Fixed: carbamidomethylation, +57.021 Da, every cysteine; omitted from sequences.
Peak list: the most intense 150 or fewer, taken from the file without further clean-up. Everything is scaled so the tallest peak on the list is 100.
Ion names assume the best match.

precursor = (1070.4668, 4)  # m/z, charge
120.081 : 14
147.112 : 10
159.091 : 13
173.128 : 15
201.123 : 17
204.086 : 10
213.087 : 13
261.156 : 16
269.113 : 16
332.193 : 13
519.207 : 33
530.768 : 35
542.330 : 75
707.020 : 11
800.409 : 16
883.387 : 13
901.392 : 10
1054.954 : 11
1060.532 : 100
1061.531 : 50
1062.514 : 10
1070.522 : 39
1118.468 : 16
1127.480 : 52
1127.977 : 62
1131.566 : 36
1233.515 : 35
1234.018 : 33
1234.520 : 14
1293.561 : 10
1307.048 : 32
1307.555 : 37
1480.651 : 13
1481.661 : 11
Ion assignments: [(147.112, "y1"), (261.156, "y2"), (332.193, "y3"), (542.330, "y5"), (800.409, "y7"), (1060.532, "y9"), (530.768, "y9²⁺"), (1131.566, "y10"), (1480.651, "y13"), (901.392, "b7"), (1127.480, "b20²⁺"), (1233.515, "b22²⁺"), (1307.048, "b23²⁺"), (883.387, "b7-H2O"), (1118.468, "b20-H2O²⁺"), (213.087, "int. PD"), (519.207, "int. PYEE"), (120.081, "imm. F"), (159.091, "imm. W"), (1061.531, "y9 M+1"), (1127.977, "b20²⁺ M+1"), (1234.018, "b22²⁺ M+1"), (1234.520, "b22²⁺ M+2"), (1307.555, "b23²⁺ M+1"), (1481.661, "y13 M+1")]
Possible identities: {"FNQHTSWPVQAGHGCIGCSEPDFWDSM(ox)APYEEPLANK": 0.90}
Elemental formula: C188H264N50O60S3 | Calculated mass: 4277.8306 Da | Share of listed intensity explained: 84% | Protein match: Quinone-reactive Ni/Fe-hydrogenase small chain (NAMH_0574, B9L8N2) | Position in protein: 301-337 | Residues whose order the peaks leave open: F1-W7, P8-E20, P21-D22, D25-M27, P29-Y30, P33-L34

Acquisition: Biological source: Nautilia sp. PV-1. Conditions of this sample: strain: PV-1; material: cells; genome: NZ_CP026530. Proteins were proteolysed with trypsin. Spectra were acquired on Q Exactive HF.